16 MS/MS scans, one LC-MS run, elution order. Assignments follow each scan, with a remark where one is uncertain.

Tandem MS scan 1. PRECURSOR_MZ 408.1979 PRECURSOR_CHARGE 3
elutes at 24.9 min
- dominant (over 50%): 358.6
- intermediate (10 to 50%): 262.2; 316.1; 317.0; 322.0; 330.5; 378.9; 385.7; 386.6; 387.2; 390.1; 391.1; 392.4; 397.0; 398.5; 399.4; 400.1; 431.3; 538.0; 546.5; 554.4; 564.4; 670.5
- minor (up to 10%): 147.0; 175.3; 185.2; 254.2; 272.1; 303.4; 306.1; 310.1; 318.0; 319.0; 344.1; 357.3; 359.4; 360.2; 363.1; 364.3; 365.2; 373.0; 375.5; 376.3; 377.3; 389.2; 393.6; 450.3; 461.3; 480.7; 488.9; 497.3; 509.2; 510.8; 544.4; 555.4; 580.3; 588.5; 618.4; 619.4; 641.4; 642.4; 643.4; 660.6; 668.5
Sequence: MDRQGANFQR
Reliability: 85%
Chemical formula: C49H79N19O16S; Bonds covered: 4 of 9
Explained peaks: 330.5 b6 2+ | 387.2 b7 2+ | 450.3 y3 | 488.9 y8 2+ | 546.5 y9 2+ | 564.4 y4

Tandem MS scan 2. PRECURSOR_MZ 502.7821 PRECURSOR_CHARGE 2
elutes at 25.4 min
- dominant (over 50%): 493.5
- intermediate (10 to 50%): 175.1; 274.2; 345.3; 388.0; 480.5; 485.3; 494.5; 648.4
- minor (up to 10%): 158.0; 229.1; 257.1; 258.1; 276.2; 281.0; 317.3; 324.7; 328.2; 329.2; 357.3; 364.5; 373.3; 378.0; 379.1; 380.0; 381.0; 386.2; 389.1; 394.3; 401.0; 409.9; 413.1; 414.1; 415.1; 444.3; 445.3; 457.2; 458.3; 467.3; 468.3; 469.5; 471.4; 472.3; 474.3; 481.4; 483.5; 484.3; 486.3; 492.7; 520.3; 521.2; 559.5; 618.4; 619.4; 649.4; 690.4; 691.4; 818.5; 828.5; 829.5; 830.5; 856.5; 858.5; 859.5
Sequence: YRAEQPLK
Reliability: 40%
Explained peaks: 357.3 y3 | 468.3 y4-NH3 | 485.3 y4 | 486.3 y4 iso1 | 493.5 precursor-H2O 2+ | 520.3 b4 | 521.2 b4 iso1 | 648.4 b5 | 649.4 b5 iso1 | 858.5 b7 | 859.5 b7 iso1

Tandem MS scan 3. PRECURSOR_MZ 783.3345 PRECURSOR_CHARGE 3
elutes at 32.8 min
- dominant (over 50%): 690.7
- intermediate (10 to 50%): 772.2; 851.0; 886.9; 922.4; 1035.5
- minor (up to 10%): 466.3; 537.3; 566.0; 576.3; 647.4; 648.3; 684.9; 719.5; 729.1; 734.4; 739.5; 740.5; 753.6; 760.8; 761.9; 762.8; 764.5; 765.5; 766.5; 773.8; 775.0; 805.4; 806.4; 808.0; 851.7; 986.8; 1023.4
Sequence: unknown

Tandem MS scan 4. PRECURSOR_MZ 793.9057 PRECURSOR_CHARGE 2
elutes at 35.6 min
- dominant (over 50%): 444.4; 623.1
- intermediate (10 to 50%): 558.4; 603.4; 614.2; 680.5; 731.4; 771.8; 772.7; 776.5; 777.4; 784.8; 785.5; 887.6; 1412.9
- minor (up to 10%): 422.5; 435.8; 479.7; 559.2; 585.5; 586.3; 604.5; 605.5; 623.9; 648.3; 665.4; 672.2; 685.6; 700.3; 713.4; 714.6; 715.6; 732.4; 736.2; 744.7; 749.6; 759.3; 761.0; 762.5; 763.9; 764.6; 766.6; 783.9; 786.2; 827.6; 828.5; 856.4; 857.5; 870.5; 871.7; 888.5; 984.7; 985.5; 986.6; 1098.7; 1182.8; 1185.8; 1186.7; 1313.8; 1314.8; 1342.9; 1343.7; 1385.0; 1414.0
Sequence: VQDELDRQPTMVR
Reliability: 99%
Chemical formula: C65H111N21O23S; Bonds covered: 7 of 12
Explained peaks: 444.4 y7 2+ | 558.4 y9 2+ | 586.3 y5-NH3 | 603.4 y5 | 604.5 y5 iso1 | 623.1 y10 2+ | 680.5 y11 2+ | 700.3 b6 | 713.4 y6-H2O | 731.4 y6 | 732.4 y6 iso1 | 784.8 precursor-H2O 2+ | 856.4 b7 | 857.5 b7 iso1 | 870.5 y7-NH3 | 887.6 y7 | 888.5 y7 iso1 | 984.7 b8 or y8-H2O | 985.5 y8-NH3 | 986.6 y8-NH3 iso1 | 1412.9 b12 | 1414.0 b12 iso1

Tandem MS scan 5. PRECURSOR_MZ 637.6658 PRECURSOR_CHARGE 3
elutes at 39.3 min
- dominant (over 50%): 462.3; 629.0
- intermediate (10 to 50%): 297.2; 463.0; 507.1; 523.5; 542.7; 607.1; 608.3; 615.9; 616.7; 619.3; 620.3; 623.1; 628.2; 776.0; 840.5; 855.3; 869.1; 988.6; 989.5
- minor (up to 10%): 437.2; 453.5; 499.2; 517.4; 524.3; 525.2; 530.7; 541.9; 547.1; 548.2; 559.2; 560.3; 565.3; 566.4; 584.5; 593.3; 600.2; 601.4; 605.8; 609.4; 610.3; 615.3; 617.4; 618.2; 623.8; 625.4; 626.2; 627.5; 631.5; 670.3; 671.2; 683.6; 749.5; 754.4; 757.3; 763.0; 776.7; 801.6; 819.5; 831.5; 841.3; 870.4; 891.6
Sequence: LTEPLRYDAGSDRYVR
Reliability: 70%
Explained peaks: 297.2 y4 2+ | 462.3 y8 2+ | 523.5 y13 3+ | 559.2 b10 2+ | 601.4 y10 2+ | 819.5 b14 2+ | 869.1 b15 2+ | 988.6 b8 | 989.5 b8 iso1

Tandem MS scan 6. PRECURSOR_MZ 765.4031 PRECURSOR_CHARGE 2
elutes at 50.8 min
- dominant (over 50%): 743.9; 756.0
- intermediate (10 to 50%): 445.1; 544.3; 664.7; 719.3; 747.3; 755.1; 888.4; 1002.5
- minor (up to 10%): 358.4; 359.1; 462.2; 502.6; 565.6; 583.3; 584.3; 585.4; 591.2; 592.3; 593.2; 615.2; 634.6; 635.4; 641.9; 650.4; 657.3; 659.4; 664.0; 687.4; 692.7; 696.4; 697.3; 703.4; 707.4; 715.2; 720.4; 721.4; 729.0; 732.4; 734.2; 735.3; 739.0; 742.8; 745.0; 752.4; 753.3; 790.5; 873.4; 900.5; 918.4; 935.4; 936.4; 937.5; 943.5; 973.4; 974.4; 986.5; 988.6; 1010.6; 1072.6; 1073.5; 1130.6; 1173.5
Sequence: MNLVNFVPASNPAR
Reliability: 40%
Explained peaks: 359.1 b3 | 544.3 y5 | 615.2 y6 | 719.3 b6 | 720.4 b6 iso1 | 756.0 precursor-H2O 2+ | 986.5 b9 | 1072.6 y10

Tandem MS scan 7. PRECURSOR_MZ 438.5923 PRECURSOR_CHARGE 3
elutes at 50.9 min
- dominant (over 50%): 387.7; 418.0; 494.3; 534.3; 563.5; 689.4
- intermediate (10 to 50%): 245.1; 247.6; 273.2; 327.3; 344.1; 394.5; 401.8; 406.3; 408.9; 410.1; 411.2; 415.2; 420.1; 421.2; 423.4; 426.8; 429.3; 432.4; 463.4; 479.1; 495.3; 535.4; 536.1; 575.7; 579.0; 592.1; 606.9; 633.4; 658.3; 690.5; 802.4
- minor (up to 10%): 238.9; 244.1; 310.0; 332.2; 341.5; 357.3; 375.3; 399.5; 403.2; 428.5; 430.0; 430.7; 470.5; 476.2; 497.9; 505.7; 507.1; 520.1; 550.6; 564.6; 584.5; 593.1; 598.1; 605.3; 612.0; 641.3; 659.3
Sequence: EDIVHLLPIHK
Reliability: 90%
Chemical formula: C61H100N16O16; Bonds covered: 4 of 10
Explained peaks: 245.1 b2 | 401.8 b7-H2O 2+ | 429.3 y7 2+ | 479.1 y8 2+ | 494.3 y4 | 495.3 y4 iso1

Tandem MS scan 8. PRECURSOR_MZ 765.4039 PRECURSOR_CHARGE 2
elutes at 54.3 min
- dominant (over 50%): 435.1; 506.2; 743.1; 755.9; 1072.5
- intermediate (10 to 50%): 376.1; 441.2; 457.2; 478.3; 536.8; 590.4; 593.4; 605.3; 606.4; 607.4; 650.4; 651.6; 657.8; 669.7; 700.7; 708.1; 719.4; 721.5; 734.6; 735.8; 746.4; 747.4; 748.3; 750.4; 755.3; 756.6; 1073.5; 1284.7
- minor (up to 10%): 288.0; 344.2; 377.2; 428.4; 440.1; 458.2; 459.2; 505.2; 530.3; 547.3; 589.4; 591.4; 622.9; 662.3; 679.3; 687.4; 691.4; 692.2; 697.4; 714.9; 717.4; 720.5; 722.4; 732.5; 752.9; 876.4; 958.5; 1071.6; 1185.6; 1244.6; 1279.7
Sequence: MNLVNFVPASNPAR
Reliability: 45%
Explained peaks: 440.1 b4-H2O or y4-NH3 | 441.2 b4-NH3 | 457.2 y4 | 536.8 y10 2+ | 691.4 a6 | 719.4 b6 | 755.9 precursor-H2O 2+ | 1072.5 y10 | 1284.7 y12 or b12

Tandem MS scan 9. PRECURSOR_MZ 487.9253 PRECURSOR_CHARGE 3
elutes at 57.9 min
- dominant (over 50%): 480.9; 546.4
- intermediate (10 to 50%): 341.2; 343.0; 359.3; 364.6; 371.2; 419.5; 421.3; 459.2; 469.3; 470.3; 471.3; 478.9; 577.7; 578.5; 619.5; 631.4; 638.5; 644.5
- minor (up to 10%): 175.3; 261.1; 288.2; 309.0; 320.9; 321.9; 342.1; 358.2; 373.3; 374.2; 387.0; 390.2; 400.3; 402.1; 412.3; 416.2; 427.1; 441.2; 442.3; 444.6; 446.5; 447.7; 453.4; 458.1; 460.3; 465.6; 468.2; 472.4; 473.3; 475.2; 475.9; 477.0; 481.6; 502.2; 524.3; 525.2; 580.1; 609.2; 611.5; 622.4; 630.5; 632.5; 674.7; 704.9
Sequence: not identified

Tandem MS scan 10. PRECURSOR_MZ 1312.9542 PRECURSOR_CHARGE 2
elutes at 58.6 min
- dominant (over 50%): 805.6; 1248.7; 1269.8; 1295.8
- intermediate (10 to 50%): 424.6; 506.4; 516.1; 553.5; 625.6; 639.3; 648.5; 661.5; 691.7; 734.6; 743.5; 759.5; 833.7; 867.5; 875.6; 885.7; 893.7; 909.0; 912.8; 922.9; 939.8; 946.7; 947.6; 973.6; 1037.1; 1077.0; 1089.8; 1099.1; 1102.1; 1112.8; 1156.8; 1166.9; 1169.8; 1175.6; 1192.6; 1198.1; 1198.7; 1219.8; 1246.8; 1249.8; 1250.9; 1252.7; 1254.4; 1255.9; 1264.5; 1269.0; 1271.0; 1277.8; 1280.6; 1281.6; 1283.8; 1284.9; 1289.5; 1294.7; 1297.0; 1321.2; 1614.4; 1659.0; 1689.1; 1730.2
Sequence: unidentified

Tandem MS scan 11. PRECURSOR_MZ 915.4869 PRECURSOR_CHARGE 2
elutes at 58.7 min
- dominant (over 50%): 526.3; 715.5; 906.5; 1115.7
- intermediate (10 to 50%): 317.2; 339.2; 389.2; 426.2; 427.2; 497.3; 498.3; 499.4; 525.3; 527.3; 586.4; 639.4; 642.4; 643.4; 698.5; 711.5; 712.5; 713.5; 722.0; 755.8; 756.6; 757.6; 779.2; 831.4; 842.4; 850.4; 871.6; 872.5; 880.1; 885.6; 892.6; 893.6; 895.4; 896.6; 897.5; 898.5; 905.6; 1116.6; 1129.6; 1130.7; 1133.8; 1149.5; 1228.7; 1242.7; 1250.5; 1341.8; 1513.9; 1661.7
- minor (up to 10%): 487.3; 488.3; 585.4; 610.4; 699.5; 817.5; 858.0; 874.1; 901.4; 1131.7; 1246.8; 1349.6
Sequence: SWNPVLFRDPSVDGLK
Reliability: 95%
Chemical formula: C84H128N22O24; Bonds covered: 6 of 15
Explained peaks: 317.2 y3 | 698.5 y7-NH3 | 715.5 y7 | 722.0 y13 2+ | 779.2 y14 2+ | 906.5 precursor-H2O 2+ | 1115.7 b9 | 1116.6 b9 iso1 | 1133.8 y10 | 1228.7 y11-H2O | 1246.8 y11 | 1513.9 b13

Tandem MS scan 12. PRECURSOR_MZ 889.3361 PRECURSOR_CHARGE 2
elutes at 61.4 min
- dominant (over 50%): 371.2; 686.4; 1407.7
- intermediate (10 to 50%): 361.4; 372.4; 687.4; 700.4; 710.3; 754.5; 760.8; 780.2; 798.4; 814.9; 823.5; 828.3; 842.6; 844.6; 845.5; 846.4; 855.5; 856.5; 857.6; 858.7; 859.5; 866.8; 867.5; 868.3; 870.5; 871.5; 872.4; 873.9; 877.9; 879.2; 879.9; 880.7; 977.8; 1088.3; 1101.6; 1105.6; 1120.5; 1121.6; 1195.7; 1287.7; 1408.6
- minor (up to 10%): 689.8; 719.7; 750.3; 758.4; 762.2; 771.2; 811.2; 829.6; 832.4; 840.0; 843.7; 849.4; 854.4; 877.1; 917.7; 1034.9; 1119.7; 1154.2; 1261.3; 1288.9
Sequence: unknown

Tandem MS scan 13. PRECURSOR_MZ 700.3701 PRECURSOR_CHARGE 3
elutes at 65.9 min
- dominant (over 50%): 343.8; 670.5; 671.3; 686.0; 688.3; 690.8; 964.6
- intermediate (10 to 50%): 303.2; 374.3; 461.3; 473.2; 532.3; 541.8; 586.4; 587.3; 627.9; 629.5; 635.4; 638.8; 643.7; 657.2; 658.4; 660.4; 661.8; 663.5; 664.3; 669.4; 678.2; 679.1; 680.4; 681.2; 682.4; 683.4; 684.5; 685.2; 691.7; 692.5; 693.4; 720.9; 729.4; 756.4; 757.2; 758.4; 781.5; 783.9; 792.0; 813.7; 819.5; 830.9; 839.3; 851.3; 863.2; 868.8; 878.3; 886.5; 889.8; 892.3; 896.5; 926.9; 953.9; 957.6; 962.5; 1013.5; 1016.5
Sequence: none found

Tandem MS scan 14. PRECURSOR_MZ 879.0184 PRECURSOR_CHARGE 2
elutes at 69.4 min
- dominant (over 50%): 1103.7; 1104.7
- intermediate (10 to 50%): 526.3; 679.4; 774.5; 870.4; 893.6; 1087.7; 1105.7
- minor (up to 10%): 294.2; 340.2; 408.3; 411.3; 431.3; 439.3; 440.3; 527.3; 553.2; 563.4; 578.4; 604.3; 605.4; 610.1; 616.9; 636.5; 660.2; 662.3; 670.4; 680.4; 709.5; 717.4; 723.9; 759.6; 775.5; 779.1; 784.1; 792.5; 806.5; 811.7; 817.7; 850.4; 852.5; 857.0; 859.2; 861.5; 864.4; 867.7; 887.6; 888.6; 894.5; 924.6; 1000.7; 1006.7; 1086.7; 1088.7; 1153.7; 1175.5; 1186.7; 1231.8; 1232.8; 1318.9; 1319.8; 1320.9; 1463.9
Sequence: none found

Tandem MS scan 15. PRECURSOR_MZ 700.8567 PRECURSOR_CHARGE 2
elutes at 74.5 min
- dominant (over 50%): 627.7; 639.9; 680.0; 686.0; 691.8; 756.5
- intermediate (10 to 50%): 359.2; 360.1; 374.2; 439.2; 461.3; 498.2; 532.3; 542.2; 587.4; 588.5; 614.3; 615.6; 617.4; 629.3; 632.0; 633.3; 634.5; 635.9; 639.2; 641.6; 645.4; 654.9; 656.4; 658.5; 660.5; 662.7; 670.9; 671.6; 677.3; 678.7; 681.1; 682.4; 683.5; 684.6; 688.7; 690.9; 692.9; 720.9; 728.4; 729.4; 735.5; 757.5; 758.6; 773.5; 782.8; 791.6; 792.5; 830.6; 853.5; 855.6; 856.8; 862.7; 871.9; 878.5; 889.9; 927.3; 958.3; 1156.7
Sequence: unidentified

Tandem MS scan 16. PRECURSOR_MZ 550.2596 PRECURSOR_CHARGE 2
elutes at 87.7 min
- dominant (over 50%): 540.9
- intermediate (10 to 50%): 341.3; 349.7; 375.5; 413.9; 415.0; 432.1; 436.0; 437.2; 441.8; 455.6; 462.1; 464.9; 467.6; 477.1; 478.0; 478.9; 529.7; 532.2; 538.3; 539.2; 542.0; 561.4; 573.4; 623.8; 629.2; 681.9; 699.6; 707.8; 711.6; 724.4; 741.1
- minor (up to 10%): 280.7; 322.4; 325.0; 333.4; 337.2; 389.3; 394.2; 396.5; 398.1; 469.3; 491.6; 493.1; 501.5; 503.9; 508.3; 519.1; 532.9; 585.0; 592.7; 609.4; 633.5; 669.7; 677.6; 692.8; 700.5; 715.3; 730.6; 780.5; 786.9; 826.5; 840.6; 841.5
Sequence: unidentified

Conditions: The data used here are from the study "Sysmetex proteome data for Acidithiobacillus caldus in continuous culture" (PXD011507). Origin (species): Acidithiobacillus caldus. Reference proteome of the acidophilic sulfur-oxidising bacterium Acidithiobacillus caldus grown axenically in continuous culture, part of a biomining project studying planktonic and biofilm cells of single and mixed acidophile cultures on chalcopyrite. Conditions of this sample: strain: DSM 8584; genome: GCF_000175575.2; setting: axenic continuous culture, 38 °C; medium: Mackintosh basal salt medium with 5 mM potassium tetrathionate, pH 2.0. Digestion of the proteins employed trypsin. Spectra from LTQ Orbitrap Elite, fragmentation method CID. Fragment masses are of low resolution, good to about 0.5 m/z.